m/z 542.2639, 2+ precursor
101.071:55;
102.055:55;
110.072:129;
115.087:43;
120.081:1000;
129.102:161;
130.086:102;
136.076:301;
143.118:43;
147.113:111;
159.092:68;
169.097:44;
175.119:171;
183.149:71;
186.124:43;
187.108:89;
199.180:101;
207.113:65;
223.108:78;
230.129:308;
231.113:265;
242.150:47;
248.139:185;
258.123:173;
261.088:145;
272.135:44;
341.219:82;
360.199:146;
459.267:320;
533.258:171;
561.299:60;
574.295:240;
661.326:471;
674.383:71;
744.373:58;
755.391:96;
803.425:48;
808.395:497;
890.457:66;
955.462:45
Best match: QFFSDVANR
Match confidence: 0.99
Formula: C48H70N14O15
Theoretical neutral mass: 1082.5145 Da
Protein: Water stress and hypersensitive response domain-containing protein (At3g44380, A0A384KR80)
Residues: 124-132
Residues whose order the peaks leave open: A7-N8
Interpreted peaks:
a1	101.071
imm(F)	120.081
y1	175.119
a2	248.139
b2-H2O	258.123
y2-NH3	272.135
y3	360.199
y4	459.267
parent-H2O++	533.258
y5	574.295
y6	661.326
y7	808.395
y8	955.462

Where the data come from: Sample conditions: organism: Arabidopsis thaliana; strain: Col-0; material: purified chloroplasts from rosette leaves; time: about 9 weeks after sowing; medium: potting mix, short day (10 h light); extract: PreOmics iST lysis, S-trap tryptic digest. Protein cleavage by trypsin. Instrument = Q Exactive HF; fragmentation = HCD.